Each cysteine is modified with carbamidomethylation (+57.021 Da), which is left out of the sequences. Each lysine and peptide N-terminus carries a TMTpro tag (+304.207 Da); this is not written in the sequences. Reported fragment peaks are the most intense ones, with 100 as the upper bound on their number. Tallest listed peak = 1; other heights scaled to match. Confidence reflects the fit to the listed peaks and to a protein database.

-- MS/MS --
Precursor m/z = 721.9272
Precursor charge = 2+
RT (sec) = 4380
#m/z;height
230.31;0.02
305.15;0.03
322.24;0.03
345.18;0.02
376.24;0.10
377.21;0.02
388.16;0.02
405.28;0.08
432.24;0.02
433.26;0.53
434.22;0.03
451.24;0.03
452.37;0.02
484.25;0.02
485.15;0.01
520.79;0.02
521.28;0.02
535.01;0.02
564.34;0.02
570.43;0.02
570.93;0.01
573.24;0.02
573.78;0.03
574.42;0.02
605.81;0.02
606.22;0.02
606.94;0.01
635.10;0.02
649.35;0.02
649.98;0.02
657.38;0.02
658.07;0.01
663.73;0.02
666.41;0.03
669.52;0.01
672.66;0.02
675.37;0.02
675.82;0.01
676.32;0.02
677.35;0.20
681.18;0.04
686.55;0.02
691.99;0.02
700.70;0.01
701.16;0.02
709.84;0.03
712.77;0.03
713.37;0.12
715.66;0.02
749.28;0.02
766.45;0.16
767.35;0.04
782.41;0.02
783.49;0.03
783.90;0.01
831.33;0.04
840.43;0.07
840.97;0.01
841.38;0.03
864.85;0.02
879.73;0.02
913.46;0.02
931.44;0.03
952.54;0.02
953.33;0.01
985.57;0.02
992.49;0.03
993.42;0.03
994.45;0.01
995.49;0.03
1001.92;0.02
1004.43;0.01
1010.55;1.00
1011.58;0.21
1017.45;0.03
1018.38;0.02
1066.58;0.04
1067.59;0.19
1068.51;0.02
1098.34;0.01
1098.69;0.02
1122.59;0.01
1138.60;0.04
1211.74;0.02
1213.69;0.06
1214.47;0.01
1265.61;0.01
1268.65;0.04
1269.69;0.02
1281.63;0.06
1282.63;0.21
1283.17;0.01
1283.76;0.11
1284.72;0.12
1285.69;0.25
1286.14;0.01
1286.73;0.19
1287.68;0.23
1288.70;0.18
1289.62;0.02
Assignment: QPFPGPGLGIR
Certainty: very high, 99%
Elemental formula: C61[13C]7H108N16[15N]2O16; Mass error: +2.2 ppm; Share of listed intensity explained: 43%; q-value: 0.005; Organism: Streptomyces formicae; Neutral mass: 1441.840 Da
Fragment ions: 766.45 (y8), 913.46 (y9 +F), 1010.55 (y10 +P), 433.26 (b1 +Q), 677.35 (b3 +PF), 831.33 (b5 +PG), 1098.69 (b8 +PGL), 1268.65 (b10 +GI), 992.49 (y10-H2O), 1138.60 (b9-NH3), 405.28 (a1), 649.35 (a3), 434.22 (b1 iso1), 767.35 (y8 iso1), 993.42 (y10-H2O iso1), 1011.58 (y10 iso1), 1269.69 (b10 iso1)

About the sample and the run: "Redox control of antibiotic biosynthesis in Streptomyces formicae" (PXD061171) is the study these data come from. The sample comes from Streptomyces formicae. Sample details: material: whole-cell biomass; medium: SFM agar; time: 5 days growth. The enzyme used for digestion was trypsin. Fragmentation by CID; spectra measured on Orbitrap Eclipse. Fragments were measured at unit resolution, so match them within 0.5 m/z.